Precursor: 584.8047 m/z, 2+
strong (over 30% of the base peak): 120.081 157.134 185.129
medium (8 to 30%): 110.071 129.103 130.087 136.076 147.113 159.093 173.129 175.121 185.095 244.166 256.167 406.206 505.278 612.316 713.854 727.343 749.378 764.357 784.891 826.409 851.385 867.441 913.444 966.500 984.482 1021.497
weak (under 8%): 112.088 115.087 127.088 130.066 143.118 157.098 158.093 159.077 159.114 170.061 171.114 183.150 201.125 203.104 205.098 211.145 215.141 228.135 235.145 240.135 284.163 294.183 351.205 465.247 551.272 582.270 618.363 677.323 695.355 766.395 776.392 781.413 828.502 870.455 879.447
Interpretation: ALASVDFNGFK, probability 99%
Mods: none
Formula: C54H81N13O16
Calculated mass: 1167.5924 Da
Explained intensity: 47%
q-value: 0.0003
Neutral mass: 1167.595 Da
Assignments: 157.134 (a2) | 185.129 (b2) | 120.081 (immonium F) | 984.482 (y9) | 129.103 (y1-H2O) | 727.343 (y6) | 913.444 (y8) | 256.167 (b3) | 147.113 (y1) | 130.087 (y1-NH3) | 612.316 (y5) | 826.409 (y7) | 205.098 (int. GF) | 465.247 (y4) | 351.205 (y3) | 159.077 (int. AS) | 294.183 (y2)

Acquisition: Sampled organism(s): Triticum aestivum. Sample conditions: material: protoplasts; genotype: transient expression of TaSGT1-GFP; treatment: bait TaSGT1-GFP; time: 16 h after transfection; extract: immunoprecipitation eluate. Protease for the digest: trypsin. Fragmentation was done with HCD.